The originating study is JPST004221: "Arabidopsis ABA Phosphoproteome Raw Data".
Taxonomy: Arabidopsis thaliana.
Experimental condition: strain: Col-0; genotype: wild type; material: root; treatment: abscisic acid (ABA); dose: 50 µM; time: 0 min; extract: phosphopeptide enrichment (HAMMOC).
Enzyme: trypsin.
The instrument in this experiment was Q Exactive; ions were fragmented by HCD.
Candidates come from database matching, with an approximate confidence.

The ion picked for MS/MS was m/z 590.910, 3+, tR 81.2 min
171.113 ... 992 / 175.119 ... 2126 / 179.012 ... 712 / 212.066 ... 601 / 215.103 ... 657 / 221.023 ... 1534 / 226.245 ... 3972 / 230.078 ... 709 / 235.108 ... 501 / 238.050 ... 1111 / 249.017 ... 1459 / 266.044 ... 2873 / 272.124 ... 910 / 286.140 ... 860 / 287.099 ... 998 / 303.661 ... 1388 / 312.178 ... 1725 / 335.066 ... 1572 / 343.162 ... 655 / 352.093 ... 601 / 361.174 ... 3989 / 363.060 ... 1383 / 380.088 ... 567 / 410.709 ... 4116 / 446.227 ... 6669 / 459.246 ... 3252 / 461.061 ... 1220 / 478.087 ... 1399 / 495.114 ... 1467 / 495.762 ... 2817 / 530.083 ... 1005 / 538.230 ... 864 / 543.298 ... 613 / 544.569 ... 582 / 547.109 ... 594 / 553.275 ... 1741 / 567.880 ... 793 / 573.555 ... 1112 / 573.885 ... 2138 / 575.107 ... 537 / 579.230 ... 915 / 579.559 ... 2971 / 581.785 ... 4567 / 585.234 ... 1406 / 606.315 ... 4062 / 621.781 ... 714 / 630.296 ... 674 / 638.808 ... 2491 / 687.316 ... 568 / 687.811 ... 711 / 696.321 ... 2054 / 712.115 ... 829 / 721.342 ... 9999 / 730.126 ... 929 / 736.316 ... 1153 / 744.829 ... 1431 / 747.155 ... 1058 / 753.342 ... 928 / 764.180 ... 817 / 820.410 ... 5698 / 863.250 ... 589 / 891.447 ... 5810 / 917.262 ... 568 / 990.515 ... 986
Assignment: C(+47.98)NNDNGDVAVDFFHR (high, 90%)
Modifications: trioxidation on C1
Formula: C72H103N23O28S
Theoretical neutral mass: 1769.7064 Da
Explained intensity: 76%
Measured neutral mass: 1769.708 Da
Assigned peaks:
VA internal	171.113
y1	175.119
DV internal	215.103
ND internal	230.078
a2	238.050
b2-NH3	249.017
b2	266.044
GDV internal	272.124
DVA internal	286.140
DNG internal	287.099
y4(2+)	303.661
y2	312.178
GDVA internal	343.162
a3	352.093
y5(2+)	361.174
b3-NH3	363.060
b3	380.088
y6(2+)	410.709
y7(2+)	446.227
y3	459.246
b4-NH3	478.087
b4	495.114
y8(2+)	495.762
y9(2+)	553.275
y10(2+)	581.785
p-NH3(3+)	585.234
y4	606.315
y11-NH3(2+)	630.296
y11(2+)	638.808
y12-H2O(2+)	687.316
y12-NH3(2+)	687.811
y12(2+)	696.321
y5	721.342
y13-NH3(2+)	744.829
y13(2+)	753.342
b7-NH3	764.180
y6	820.410
b8-NH3	863.250
y7	891.447
y8	990.515